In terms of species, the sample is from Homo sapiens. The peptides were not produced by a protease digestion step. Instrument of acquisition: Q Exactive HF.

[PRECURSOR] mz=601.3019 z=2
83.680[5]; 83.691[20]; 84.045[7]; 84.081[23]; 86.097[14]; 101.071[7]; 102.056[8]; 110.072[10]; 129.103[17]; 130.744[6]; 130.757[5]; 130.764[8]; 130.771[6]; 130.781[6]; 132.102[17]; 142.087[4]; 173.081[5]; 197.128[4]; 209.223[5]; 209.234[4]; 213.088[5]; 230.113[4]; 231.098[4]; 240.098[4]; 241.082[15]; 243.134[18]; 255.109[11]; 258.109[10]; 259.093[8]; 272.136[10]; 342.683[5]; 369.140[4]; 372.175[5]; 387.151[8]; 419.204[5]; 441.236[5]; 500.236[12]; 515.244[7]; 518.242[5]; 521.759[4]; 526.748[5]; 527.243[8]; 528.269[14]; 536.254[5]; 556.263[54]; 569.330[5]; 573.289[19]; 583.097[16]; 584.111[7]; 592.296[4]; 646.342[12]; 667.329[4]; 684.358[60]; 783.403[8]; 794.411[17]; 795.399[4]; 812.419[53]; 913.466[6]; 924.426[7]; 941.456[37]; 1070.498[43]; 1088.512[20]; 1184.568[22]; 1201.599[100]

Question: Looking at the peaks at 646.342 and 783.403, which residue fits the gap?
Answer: The match is histidine (H): gap 137.061, residue mass 137.059.

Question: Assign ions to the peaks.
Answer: 132.102 (y1 +L), 518.242 (y4 +QEE), 646.342 (y5 +K), 783.403 (y6 +H), 272.136 (b2 +DR), 419.204 (b3 +F), 556.263 (b4 +H), 684.358 (b5 +K), 342.683 (b5^2), 812.419 (b6 +Q), 941.456 (b7 +E), 1070.498 (b8 +E), 243.134 (y2-H2O), 372.175 (y3-H2O), 500.236 (y4-H2O), 255.109 (b2-NH3), 667.329 (b5-NH3), 794.411 (b6-H2O), 795.399 (b6-NH3), 924.426 (b7-NH3), 526.748 (b8-H2O^2), 527.243 (b8-NH3^2), 528.269 (a4), 913.466 (a7), 592.296 (prec-H2O^2), 1201.599 (prec), 230.113 (int. QE-CO), 231.098 (int. EE-CO), 240.098 (int. QE-H2O), 241.082 (int. EE-H2O), 258.109 (int. QE), 259.093 (int. EE), 369.140 (int. QEE-H2O), 387.151 (int. QEE), 441.236 (int. RFH), 515.244 (int. KQEE), 569.330 (int. RFHK), 84.045 (E-H2O immonium), 84.081 (K-NH3 immonium), 86.097 (L/I immonium), 101.071 (Q immonium), 102.056 (E immonium), 110.072 (H immonium)

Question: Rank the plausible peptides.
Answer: DRFHKQEEL (high)

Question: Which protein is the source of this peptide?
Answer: Intermembrane lipid transfer protein VPS13D (VPS13D, Q5THJ4), residues 394 to 402.